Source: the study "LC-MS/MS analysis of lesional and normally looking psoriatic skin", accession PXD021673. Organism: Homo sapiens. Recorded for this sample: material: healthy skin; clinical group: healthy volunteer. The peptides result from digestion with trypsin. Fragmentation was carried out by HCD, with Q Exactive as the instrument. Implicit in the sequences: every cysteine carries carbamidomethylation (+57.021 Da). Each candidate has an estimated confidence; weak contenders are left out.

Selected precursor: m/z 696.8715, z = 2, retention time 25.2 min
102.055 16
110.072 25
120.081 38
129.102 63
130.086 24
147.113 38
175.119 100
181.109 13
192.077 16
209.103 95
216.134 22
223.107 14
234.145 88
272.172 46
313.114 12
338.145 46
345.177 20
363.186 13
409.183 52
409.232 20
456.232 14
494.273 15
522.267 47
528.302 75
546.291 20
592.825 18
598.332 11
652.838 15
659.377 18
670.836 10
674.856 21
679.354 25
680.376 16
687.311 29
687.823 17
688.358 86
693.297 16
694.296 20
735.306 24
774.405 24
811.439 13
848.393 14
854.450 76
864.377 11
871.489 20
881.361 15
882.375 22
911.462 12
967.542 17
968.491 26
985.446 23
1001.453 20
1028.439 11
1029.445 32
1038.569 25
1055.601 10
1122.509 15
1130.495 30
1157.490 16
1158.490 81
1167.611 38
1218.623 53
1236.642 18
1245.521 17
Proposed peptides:
1) AHEALPNRVTER (85%)
Modified residues: none
Share of listed intensity explained: 42%
Backbone bonds with an ion: 5 of 11
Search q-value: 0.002
Termini: one end was not made by the enzyme
Order taken from the database: A1-H2, P6-E11
Peak assignments:
mz,ion
102.055,imm. E
110.072,imm. H
175.119,y1
181.109,a2
209.103,b2
338.145,b3
409.183,b4
494.273,a5
522.267,b5
528.302,y9²⁺
592.825,y10²⁺
652.838,y11-NH3²⁺
688.358,precursor-NH3²⁺
854.450,y7-NH3
1038.569,y9-NH3
1055.601,y9
1167.611,y10-NH3
1218.623,b11